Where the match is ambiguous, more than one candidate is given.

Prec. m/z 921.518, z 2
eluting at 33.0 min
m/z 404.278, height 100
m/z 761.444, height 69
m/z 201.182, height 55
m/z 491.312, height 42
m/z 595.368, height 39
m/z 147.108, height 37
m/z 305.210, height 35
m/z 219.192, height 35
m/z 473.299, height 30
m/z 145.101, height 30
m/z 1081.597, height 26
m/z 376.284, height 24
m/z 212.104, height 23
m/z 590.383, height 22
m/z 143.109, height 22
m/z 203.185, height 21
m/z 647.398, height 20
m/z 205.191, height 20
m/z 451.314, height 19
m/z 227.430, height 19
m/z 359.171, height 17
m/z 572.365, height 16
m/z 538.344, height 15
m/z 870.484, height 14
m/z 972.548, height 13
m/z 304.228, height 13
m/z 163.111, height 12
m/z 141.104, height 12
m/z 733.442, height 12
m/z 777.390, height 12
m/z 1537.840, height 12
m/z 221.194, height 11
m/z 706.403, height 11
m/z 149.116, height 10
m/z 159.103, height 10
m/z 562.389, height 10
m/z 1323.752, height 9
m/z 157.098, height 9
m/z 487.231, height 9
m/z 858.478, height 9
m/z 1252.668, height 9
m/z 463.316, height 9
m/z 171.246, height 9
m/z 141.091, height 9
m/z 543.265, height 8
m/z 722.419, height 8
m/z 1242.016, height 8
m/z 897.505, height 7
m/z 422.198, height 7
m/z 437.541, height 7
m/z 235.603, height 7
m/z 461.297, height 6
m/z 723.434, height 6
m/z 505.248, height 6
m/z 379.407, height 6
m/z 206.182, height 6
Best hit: [+304.2054]-VSVGNPNFQGSK[+304.2054]
Estimated confidence: near certain
PTMs: an iTRAQ 8-plex tag on the N-terminus and an iTRAQ 8-plex tag on K12; Formula: C67[13C]14H132N22[15N]2O24; Calculated monoisotopic mass: 1841.0257 Da; Share of listed intensity explained: 56%; Bonds covered: 10 of 11; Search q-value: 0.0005; Precursor neutral mass: 1841.021 Da
Fragment ions:
404.278	b1
761.444	b5
491.312	b2
595.368	y3
305.210	cleaved tag
473.299	b2-18
1081.597	y7
376.284	a1
212.104	int NP
590.383	b3
647.398	b4
451.314	y1
359.171	int PNF
572.365	b3-18
538.344	y2
870.484	y5
972.548	b7
706.403	y4-17
562.389	a3
157.098	int VG
487.231	int PNFQ
1252.668	y9
463.316	a2
723.434	y4

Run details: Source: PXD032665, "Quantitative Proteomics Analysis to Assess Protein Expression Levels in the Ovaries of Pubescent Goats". Species of origin: Capra hircus. Experimental condition: strain: Anhui white goat; material: ovary; itraq mix: prepubertal and pubertal ovaries. Protein digestion was performed with trypsin. Recorded on Q Exactive HF.